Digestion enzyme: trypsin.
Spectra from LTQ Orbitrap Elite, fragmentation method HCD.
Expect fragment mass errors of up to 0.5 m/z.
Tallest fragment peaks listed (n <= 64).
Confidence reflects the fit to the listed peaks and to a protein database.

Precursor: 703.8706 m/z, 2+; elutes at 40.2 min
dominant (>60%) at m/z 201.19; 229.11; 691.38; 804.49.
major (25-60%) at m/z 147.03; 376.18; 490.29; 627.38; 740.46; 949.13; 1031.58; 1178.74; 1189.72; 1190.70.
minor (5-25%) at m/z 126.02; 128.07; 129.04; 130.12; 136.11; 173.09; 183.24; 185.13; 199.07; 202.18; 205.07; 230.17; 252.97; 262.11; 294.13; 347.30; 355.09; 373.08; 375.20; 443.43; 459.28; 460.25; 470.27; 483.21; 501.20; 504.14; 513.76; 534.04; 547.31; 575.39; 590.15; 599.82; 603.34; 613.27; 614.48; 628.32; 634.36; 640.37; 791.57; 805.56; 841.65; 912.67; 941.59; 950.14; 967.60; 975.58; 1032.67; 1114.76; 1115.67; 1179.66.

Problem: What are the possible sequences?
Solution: VEFGGLLGSGPVM(ox)K
Probability correct: 99%
Alternatives: -

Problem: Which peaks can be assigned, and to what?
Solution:
mz,ion
129.04,y1-18
147.03,y1
201.19,a2
229.11,b2
294.13,y2
375.20,y3-18
376.18,b3
459.28,y9^2+
490.29,y4 or b5
547.31,y5
575.39,a6
603.34,b6
634.36,y6
691.38,y7
804.49,y8
805.56,y8 iso1
1031.58,y11
1032.67,y11 iso1
1178.74,y12
1179.66,y12 iso1

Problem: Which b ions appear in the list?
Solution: b2, b3 and b6.

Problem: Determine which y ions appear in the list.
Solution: y1, y2, y5, y6, y7, y8, y9, y11 and y12.